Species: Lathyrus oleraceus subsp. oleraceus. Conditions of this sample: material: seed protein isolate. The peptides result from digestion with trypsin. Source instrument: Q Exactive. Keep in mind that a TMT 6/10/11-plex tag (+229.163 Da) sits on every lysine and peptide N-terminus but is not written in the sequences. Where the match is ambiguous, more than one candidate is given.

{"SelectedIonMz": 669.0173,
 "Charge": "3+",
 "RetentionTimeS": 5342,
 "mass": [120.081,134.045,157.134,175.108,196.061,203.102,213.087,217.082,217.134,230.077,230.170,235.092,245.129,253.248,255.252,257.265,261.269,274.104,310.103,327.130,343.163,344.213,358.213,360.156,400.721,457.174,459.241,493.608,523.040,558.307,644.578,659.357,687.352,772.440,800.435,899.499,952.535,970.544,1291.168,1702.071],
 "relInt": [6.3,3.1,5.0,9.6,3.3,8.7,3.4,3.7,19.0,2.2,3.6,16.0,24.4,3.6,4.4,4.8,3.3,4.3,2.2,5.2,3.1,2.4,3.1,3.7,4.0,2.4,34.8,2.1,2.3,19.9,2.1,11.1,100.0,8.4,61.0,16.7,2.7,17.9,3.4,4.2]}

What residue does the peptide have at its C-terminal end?
Aspartate, i.e. D.

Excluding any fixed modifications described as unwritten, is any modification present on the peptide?
No modification to report.

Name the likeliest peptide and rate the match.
{"NDVELVAINDPFITTD": 0.99}

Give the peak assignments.
immonium F 120.081 | y1 134.045 | int. TT-CO 175.108 | int. TT 203.102 | int. DP 213.087 | y2-H2O 217.082 | int. PF-CO 217.134 | int. ND 230.077 | intact tag 230.170 | y2 235.092 | int. PF 245.129 | int. NDP 327.130 | int. IND 343.163 | b1 344.213 | int. PFI 358.213 | int. DPF 360.156 | b2 459.241 | b3 558.307 | a4 659.357 | b4 687.352 | a5 772.440 | b5 800.435 | b6 899.499 | b7-H2O 952.535 | b7 970.544

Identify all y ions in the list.
y1 and y2.

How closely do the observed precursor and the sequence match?
A theoretical m/z of 669.0158 puts the error at +2.3 ppm.

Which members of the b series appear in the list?
b1, b2, b3, b4, b5, b6 and b7.